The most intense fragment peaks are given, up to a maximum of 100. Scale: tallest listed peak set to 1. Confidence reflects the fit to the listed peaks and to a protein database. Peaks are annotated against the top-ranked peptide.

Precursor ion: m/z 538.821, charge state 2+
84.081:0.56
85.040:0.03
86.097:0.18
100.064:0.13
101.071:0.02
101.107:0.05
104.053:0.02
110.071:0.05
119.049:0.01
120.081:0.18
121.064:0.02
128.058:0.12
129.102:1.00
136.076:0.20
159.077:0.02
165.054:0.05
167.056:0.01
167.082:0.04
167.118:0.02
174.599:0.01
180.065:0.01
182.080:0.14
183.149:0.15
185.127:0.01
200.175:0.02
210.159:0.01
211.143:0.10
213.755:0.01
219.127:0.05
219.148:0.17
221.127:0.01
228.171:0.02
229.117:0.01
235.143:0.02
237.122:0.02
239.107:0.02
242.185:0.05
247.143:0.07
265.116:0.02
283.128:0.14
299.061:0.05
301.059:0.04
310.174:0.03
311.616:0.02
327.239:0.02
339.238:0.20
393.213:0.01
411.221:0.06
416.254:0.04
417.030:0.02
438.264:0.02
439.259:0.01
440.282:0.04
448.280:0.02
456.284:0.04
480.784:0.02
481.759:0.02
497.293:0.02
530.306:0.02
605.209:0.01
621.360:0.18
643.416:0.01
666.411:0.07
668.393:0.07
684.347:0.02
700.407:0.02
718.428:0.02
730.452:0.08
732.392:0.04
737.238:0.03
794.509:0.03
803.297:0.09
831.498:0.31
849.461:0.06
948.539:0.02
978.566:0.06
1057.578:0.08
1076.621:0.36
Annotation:
y(1) +Y: 182.080
y(2) +T: 283.128
y(3) +K: 411.221
y(5) +PL: 621.360
y(7) +VE: 849.461
y(8) +V: 948.539
b(2) +KV: 228.171
b(3) +V: 327.239
b(4) +E: 456.284
b(6) +PL: 666.411
b(7) +K: 794.509
b(8) 2+ +T: 448.280
y(2)-H2O: 265.116
y(3)-H2O: 393.213
y(6)-H2O: 732.392
b(2)-H2O: 210.159
b(2)-NH3: 211.143
b(4)-H2O: 438.264
b(4)-NH3: 439.259
a(1): 101.107
a(2): 200.175
parent-NH3 2+: 530.306
internal-PLK: 339.238
internal-PLKT: 440.282
imm K-NH3: 84.081
imm L/I: 86.097
imm Y: 136.076
Putative IDs:
1. KVVEPLKTY (very high)
Modifications: none; Chemical formula: C51H85N11O14; Calculated monoisotopic mass: 1075.6277 Da; Intensity explained: 38%; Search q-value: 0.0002; Taxon: Homo sapiens; Precursor neutral mass: 1075.627 Da

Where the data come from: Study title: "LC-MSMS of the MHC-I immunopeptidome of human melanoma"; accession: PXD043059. The material is from Homo sapiens. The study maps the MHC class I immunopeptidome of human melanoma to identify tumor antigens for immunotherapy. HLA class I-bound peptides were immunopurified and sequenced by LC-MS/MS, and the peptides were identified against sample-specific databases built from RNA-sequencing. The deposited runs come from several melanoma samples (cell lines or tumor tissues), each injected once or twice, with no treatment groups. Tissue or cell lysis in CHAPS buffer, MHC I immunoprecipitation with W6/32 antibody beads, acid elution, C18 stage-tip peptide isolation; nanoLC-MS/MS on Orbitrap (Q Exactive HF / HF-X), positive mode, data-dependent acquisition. Sample details: extract: MHC class I immunoprecipitated peptides. Digestion: none; peptides measured without protease treatment.